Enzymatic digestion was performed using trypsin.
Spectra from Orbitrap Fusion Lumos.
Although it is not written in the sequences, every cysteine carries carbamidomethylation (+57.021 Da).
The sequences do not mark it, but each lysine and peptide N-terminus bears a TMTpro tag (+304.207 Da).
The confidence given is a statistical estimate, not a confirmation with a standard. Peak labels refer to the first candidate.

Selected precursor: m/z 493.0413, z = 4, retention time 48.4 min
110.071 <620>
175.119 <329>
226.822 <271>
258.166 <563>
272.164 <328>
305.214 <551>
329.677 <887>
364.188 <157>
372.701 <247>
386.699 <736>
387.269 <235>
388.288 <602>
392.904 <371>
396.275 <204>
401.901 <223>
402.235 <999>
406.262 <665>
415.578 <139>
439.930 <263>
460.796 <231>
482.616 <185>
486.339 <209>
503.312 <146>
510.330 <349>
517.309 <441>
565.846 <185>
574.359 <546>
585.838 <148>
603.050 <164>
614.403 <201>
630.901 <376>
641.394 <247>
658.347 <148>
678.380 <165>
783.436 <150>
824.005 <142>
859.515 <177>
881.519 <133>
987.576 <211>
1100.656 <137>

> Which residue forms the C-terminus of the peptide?
Arginine (R).

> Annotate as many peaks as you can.
y1 +R at 175.12, y3 +LV at 387.27, y4 +V at 486.34, y5 +Q at 614.40, y13^2 at 783.44, b6^2 at 517.31, b7^2 +H at 585.84, b9^2 +GQ at 678.38, imm(H) at 110.07, intact tag at 305.21

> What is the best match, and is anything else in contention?
VTFRPQHGQQVLVR
Confidence: very strong, 99%